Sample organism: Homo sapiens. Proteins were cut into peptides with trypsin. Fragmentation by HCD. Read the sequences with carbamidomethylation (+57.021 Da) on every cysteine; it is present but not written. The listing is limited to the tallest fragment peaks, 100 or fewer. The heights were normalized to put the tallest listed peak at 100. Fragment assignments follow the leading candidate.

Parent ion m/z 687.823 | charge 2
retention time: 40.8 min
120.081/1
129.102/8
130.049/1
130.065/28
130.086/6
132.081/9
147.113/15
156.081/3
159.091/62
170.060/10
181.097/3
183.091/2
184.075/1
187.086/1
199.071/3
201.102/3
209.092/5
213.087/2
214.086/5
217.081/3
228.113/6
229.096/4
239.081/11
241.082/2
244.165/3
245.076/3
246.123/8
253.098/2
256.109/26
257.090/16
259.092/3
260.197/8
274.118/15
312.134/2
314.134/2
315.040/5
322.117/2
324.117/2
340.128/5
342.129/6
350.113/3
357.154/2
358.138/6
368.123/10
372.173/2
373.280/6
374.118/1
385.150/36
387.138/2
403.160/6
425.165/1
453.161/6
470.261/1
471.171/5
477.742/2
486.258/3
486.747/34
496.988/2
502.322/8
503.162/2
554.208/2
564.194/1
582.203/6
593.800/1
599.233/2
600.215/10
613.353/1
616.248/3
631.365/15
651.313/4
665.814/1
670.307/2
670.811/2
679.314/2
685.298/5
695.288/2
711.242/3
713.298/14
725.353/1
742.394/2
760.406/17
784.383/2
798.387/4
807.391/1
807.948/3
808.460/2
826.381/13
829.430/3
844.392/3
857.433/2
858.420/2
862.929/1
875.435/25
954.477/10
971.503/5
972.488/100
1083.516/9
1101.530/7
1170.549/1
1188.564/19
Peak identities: {"129.102": "y1-H2O", "130.086": "y1-NH3", "147.113": "y1", "159.091": "W immonium", "199.071": "internal-SE-H2O", "213.087": "internal-PN[Deamidated]", "217.081": "internal-SE", "241.082": "internal-EE-H2O", "245.076": "internal-N[Deamidated]E", "246.123": "a2", "256.109": "b2-H2O", "259.092": "internal-EE", "260.197": "y2", "274.118": "b2", "314.134": "internal-SEP", "324.117": "internal-EPN[Deamidated]-H2O", "342.129": "internal-EPN[Deamidated]", "372.173": "internal-EEL", "373.280": "y3", "374.118": "internal-N[Deamidated]EE", "385.150": "b3-H2O", "403.160": "b3", "471.171": "internal-EPN[Deamidated]E", "477.742": "y8-H2O++", "486.747": "y8++", "502.322": "y4", "503.162": "internal-N[Deamidated]EEE", "600.215": "internal-PN[Deamidated]EEE", "613.353": "y5-H2O", "631.365": "y5", "679.314": "prec-NH3++", "713.298": "internal-PN[Deamidated]EEEL", "742.394": "y6-H2O", "760.406": "y6", "875.435": "y7", "954.477": "y8-H2O", "972.488": "y8", "1083.516": "y9-H2O", "1101.530": "y9", "1170.549": "y10-H2O", "1188.564": "y10"}
Rank 1: WSEPN[Deamidated]EEELIK (99%)
Theoretical neutral mass: 1373.6351 Da | Explained intensity: 68% | Backbone bonds with an ion: 10 of 10 | Protein match: Flap endonuclease 1 (FEN1, P39748) | Location: 298-308 | Organism: Homo sapiens